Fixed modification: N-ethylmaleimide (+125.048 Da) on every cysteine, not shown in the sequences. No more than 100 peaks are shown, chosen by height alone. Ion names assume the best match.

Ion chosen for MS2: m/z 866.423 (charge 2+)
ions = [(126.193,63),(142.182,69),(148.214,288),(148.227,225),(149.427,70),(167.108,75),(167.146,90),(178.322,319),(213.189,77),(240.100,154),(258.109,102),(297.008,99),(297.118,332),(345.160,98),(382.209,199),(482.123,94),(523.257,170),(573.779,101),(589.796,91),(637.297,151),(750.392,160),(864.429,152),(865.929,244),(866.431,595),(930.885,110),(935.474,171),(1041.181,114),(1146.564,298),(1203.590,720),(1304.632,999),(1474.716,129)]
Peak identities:
240.100 b2-H2O
258.109 b2
297.118 b3-H2O
523.257 y4
573.779 y10^2+
637.297 y5
750.392 y6
864.429 y7
935.474 y8
1146.564 y10
1203.590 y11
1304.632 y12
1474.716 y14
Candidate peptides:
1. EQGITGPNANINYANR (99%)
Mods: none
Molecular formula: C72H114N24O26
Calculated monoisotopic mass: 1730.8336 Da
Explained intensity: 55%
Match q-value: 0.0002
Residues whose order the peaks leave open: E1-Q2, G3-I4, P7-N8, Y13-R16

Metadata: The study's record names Yarrowia lipolytica and Rhodotorula toruloides. Recorded for this sample: strain: IFO0880; material: cells; method: label-free data-dependent acquisition, Orbitrap Fusion Lumos. Protease used: trypsin. Fragmentation technique: HCD.